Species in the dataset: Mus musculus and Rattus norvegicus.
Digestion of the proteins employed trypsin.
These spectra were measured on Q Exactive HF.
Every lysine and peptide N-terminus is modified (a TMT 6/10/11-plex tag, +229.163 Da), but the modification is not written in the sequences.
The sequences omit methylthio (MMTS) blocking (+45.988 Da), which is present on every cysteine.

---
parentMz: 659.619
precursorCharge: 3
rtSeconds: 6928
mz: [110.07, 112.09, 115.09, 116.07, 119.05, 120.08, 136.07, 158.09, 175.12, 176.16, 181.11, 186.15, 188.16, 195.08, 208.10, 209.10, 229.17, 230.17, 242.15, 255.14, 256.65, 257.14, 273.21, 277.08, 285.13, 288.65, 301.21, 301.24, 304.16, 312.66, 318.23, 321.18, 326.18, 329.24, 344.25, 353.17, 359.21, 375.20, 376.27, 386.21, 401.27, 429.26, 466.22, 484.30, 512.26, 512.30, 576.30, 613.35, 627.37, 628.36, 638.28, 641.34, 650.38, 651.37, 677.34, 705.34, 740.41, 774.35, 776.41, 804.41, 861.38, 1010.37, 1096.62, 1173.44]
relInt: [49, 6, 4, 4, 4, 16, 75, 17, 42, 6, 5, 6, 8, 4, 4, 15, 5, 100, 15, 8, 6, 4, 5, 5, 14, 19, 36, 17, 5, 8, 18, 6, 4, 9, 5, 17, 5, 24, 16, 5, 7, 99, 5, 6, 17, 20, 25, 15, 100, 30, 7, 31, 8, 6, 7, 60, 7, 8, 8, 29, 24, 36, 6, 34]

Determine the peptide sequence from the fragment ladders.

Precursor m/z 659.619 at 3+ works out to 1975.835 Da neutral mass.

For the y series, read from the C-terminus and start from water plus a proton (19.018):
y1 175.12: +156.10 = R
y2 304.16: +129.04 = E
y3 375.20: +71.04 = A
y4 512.26: +137.06 = H
y6 774.35: +262.09 = a gap that could be C(+45.99) + L/I, or D + F, or M + M
y7 861.38: +87.03 = S
y8 1010.37: +148.99 = C(+45.99)
y9 1173.44: +163.07 = Y
From the last y ion to the intact peptide (MH+): 803.40 = residues left unassigned

b series, read from the N-terminus, beginning at a proton (1.007):
b1 301.21: +300.20 = A with the terminal +229.16
b2 429.26: +128.05 = Q
b3 576.30: +147.04 = M(+15.99)
b4 705.34: +129.04 = E
b5 804.41: +99.07 = V

From these steps alone: AQM(ox)EVYCS[262.09 Da]HAER.

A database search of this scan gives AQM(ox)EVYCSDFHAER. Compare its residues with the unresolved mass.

DF weighs 262.095, for the gap of 262.09.
Total: 1975.843 Da calculated, 1975.835 Da from the precursor.

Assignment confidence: 99%
Fragment annotation: intact tag (230.17); b2 (429.26); Imm-Y (136.07); b4 (705.34); Imm-H (110.07); y1 (175.12); y8 (1010.37); b1 (301.21); y9 (1173.44); b4-CH4SO (641.34); b5 (804.41); b3 (576.30); y3 (375.20); y7 (861.38); b3-CH4SO (512.30); y1-NH3 (158.09); y4 (512.26); Imm-F (120.08); HA internal (209.10); FH internal (285.13); y6 (774.35); a5 (776.41); a4 (677.34); b5-CH4SO (740.41); prec-CH4SO^3+ (638.28); a2 (401.27); Imm-R-NH3 (112.09); HA-CO internal (181.11); M(ox)E internal (277.08); y2 (304.16); a1 (273.21); FH-CO internal (257.14)